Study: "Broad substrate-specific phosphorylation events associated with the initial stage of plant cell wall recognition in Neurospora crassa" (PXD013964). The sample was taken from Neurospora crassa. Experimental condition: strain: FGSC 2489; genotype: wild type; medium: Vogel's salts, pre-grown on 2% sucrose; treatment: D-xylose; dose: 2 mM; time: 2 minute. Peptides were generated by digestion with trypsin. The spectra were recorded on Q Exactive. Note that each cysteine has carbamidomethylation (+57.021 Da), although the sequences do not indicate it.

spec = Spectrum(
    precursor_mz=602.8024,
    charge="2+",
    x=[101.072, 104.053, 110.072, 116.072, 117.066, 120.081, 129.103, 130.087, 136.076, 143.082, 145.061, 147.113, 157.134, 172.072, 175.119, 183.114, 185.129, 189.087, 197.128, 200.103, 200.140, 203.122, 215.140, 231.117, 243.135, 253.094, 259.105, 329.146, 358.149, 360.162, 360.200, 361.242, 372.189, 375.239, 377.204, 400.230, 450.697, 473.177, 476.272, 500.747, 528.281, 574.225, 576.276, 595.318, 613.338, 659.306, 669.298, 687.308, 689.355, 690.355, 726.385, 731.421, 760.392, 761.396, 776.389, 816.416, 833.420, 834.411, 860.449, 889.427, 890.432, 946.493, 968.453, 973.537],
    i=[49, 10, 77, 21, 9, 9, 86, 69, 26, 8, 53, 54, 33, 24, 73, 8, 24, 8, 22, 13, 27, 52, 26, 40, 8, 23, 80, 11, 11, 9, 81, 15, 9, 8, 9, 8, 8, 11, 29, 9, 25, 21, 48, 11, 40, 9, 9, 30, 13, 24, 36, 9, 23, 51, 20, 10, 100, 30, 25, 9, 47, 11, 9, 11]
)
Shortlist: {"SGNLGYHDTLK": 0.99}
Mods: none | Formula: C52H81N15O18 | Mass error: +1.5 ppm | Share of listed intensity explained: 40% | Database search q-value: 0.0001 | Taxon: Neurospora crassa | Observed mass: 1203.590 Da
Peak assignments: {"833.420": "y7", "129.103": "y1-H2O", "259.105": "b3", "110.072": "imm(H)", "130.087": "y1-NH3", "147.113": "y1", "145.061": "b2", "613.338": "y5", "476.272": "y4", "136.076": "imm(Y)", "776.389": "y6", "361.242": "y3", "358.149": "int. GYH", "946.493": "y8", "473.177": "int. GYHD", "595.318": "y5-H2O", "117.066": "a2", "372.189": "b4"}